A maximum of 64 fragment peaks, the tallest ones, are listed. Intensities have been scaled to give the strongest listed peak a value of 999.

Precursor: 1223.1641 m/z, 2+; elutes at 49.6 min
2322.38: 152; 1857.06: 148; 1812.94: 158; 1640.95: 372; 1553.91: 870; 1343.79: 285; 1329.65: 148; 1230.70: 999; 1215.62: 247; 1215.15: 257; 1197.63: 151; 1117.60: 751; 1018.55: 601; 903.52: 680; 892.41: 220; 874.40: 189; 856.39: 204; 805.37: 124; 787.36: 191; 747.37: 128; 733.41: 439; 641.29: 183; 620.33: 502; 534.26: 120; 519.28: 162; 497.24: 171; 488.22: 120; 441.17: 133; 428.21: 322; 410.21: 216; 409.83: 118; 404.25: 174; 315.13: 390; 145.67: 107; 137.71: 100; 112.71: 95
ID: GSTSISGSQSPLIIVDGIITDGSLK [0.90]
Mods: none
Elemental formula: C105H181N27O39
Calculated monoisotopic mass: 2444.3010 Da
Share of listed intensity explained: 75%
Bond coverage: 11 of 24
From protein: TonB-dependent receptor plug (Celly_2141, F0REY7)
Position in protein: 169-193
Residues whose order the peaks leave open: G1-Q9, P11-L12, G17-I18, G22-K25
Ions assigned: b4-H2O at 315.13, y4 at 404.25, b5-H2O at 428.21, y5 at 519.28, y6 at 620.33, y7 at 733.41, b9-H2O at 787.36, b9 at 805.37, b10-H2O at 874.40, b10 at 892.41, y9 at 903.52, y10 at 1018.55, y11 at 1117.60, b13-H2O at 1197.63, b13 at 1215.62, y12 at 1230.70, y13 at 1343.79, y15 at 1553.91, y16 at 1640.95

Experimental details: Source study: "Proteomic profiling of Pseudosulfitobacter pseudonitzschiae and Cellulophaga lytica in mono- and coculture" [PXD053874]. Species listed for the study: Cellulophaga lytica and Pseudosulfitobacter pseudonitzschiae. Sample conditions: material: cells from agar colonies; medium: RMAR agar (1.2% agar). Proteolysis: trypsin. Peptides were fragmented with HCD and the spectra were recorded on Orbitrap Exploris 480.